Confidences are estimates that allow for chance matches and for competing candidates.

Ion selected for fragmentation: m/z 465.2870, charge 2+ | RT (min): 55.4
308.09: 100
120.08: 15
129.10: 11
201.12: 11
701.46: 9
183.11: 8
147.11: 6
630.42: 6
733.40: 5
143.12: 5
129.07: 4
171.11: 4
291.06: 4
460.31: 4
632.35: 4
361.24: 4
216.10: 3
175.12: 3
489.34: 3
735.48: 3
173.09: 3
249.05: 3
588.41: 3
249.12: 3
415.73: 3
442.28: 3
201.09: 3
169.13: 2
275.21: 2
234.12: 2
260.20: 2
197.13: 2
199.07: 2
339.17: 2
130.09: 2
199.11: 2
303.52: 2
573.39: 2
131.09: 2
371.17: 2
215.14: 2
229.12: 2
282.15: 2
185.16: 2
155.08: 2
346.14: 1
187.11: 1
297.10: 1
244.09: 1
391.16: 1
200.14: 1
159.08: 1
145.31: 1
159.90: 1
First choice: EVAGLVTLK
How sure: 99%
Mods: none; Error: +0.1 ppm; Backbone bonds with an ion: 6 of 8; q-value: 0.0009; Neutral mass: 928.559 Da; Residues the ladder does not order: E1-V2, G4-L5
Peak labels: y(1)-H2O at 129.10, y(1)-NH3 at 130.09, y(1) at 147.11, a(2) at 201.12, b(2) at 229.12, y(2) at 260.20, b(3)-H2O at 282.15, b(4)-H2O at 339.17, y(3) at 361.24, y(4) at 460.31, y(6) at 630.42, y(7) at 701.46

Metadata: The sample was obtained from Homo sapiens. Proteins were digested with trypsin. Acquisition details: instrument LTQ Orbitrap, fragmentation HCD.